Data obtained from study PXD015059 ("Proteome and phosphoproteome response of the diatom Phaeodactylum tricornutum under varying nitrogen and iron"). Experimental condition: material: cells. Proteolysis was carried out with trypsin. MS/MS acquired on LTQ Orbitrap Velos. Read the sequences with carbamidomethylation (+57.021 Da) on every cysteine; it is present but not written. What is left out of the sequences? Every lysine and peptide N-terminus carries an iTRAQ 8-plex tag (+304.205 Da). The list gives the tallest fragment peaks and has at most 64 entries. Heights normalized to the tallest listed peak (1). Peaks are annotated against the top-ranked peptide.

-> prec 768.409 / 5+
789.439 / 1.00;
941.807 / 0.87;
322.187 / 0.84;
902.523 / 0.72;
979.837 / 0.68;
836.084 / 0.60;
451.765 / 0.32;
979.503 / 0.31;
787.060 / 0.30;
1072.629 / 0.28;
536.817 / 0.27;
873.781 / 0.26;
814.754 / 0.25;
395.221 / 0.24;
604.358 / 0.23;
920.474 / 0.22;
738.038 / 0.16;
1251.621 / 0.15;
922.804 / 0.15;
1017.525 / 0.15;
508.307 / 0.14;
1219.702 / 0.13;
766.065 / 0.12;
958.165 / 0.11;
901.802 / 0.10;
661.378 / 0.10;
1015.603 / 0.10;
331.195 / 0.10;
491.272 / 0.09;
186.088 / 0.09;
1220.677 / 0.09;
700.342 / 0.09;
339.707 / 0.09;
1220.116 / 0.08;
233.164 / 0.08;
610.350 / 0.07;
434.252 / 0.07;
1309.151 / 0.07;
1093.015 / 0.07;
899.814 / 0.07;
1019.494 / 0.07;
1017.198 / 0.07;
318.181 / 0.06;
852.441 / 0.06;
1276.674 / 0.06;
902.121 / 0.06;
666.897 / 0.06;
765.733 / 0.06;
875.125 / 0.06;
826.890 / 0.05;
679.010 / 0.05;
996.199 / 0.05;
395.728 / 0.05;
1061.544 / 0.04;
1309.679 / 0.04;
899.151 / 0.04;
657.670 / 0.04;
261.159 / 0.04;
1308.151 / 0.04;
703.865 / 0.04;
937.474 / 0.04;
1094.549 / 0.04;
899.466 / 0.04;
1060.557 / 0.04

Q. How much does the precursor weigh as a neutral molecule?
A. The value is 3837.009 Da, the product of (m/z − 1.00728) and 5.

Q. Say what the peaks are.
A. [(322.187, "y2 +FR"), (703.865, "y13^2"), (700.342, "y18^3"), (738.038, "y19^3 +L"), (787.060, "y20^3 +F"), (836.084, "y21^3 +F"), (873.781, "y22^3 +I"), (922.804, "y23^3 +F"), (941.807, "y24^3 +G"), (979.503, "y25^3 +I"), (1017.198, "y26^3 +I"), (434.252, "b1 +E"), (491.272, "b2 +G"), (604.358, "b3 +L"), (661.378, "b4 +G"), (789.439, "b5 +Q"), (902.523, "b6 +I"), (1015.603, "b7 +I"), (1072.629, "b8 +G"), (1219.702, "b9 +F"), (186.088, "int. GQ"), (233.164, "int. FI-CO"), (261.159, "int. FI"), (318.181, "int. IGF"), (979.837, "y25^3 iso1"), (1017.525, "y26^3 iso1")]

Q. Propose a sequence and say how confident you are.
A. EGLGQIIGFIFFLEM[Oxidation]IM[Oxidation]RPIGGRGEFVGDFR (0.99)

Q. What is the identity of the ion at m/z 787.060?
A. The peak at m/z 787.060 is y20^3: the last 20 residues (FLEMIMRPIGGRGEFVGDFR), charge 3+.

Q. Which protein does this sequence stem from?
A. Uncharacterized protein (PTTT1_LOCUS15334, A0A8J9T9Z0), residues 75 to 105.

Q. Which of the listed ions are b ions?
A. b1, b2, b3, b4, b5, b6, b7, b8 and b9.